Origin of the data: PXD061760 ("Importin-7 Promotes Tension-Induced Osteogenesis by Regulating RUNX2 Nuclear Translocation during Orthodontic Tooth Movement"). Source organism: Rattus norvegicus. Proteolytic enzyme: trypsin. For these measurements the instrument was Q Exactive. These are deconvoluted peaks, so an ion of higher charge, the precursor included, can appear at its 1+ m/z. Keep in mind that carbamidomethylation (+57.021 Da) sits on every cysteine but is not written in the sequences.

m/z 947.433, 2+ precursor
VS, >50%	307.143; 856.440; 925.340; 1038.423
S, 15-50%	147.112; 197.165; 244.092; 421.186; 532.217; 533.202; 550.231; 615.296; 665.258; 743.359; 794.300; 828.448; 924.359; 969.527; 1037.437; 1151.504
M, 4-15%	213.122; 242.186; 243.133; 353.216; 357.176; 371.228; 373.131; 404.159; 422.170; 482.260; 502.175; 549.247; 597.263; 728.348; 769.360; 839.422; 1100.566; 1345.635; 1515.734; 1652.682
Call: KLEEDQIIMEDQN(deam)CK [fairly high, 95%]
Mods: deamidation on N13
Elemental formula: C77H128N20O31S2
Calculated monoisotopic mass: 1892.8496 Da
Intensity explained: 80%
Bonds covered: 12 of 14
From protein: Myosin-9 (Myh9, Q62812)
Protein positions: 975-989
Protein's organism: Rattus norvegicus
Measured neutral mass: 1892.851 Da
Peaks accounted for:
  147.112 y1
  242.186 b2
  243.133 internal-LE
  244.092 internal-DQ
  307.143 y2
  353.216 b3-H2O
  357.176 internal-DQI
  371.228 b3
  404.159 y3-H2O
  422.170 y3
  482.260 b4-H2O
  502.175 internal-EEDQ
  532.217 y4-H2O
  533.202 y4-NH3
  550.231 y4
  615.296 b5
  665.258 y5
  743.359 b6
  794.300 y6
  828.448 a7
  839.422 b7-NH3
  856.440 b7
  925.340 y7
  969.527 b8
  1038.423 y8
  1100.566 b9
  1151.504 y9
  1652.682 y13